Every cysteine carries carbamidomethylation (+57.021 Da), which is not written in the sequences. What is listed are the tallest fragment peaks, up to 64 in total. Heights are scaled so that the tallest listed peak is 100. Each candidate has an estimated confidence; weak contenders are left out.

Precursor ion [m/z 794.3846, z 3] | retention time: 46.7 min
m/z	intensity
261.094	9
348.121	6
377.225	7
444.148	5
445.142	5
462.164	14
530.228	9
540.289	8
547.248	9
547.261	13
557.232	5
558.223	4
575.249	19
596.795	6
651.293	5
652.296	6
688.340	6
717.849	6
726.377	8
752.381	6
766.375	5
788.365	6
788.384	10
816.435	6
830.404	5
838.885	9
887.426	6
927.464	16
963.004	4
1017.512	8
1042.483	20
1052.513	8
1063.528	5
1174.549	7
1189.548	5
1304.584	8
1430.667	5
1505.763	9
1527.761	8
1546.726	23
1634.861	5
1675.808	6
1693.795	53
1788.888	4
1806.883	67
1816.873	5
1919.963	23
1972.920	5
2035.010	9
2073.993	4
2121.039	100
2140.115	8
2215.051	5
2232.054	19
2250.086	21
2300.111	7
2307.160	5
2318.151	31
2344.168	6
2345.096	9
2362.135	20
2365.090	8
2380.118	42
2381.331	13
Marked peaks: 261.094 [b2+] | 348.121 [b3+] | 377.225 [y3+] | 444.148 [b4-H2O+] | 445.142 [b4-NH3+] | 462.164 [b4+] | 540.289 [y4+] | 557.232 [b5-H2O+] | 558.223 [b5-NH3+] | 575.249 [b5+] | 596.795 [b10++] | 688.340 [b6+] | 726.377 [y6+] | 788.365 [precursor-H2O+++] | 838.885 [y14-NH3++] | 927.464 [y8+] | 1017.512 [y17++] | 1042.483 [y9+] | 1052.513 [y18-NH3++] | 1174.549 [b10-H2O+] | 1189.548 [y10+] | 1304.584 [y11+] | 1546.726 [y13+] | 1675.808 [y14-H2O+] | 1693.795 [y14+] | 1788.888 [y15-H2O+] | 1806.883 [y15+] | 1919.963 [y16+] | 2121.039 [y18+] | 2232.054 [y19-H2O+] | 2250.086 [y19+]
ID: MESNIIFNKDFDSNSVYVMK
How sure: 0.99
Mods: none
Chemical formula: C105H161N25O34S2
Explained intensity: 63%
Bond coverage: 14 of 19
Residues the ladder does not order: N8-K9, S13-N14, S15-V16, V18-K20

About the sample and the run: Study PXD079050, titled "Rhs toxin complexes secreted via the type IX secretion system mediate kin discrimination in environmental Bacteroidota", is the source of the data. The specimen is from Chryseobacterium nematophagum. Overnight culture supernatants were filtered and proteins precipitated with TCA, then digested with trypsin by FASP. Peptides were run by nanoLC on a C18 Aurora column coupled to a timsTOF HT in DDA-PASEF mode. Digestion enzyme: trypsin. These spectra were measured on timsTOF HT.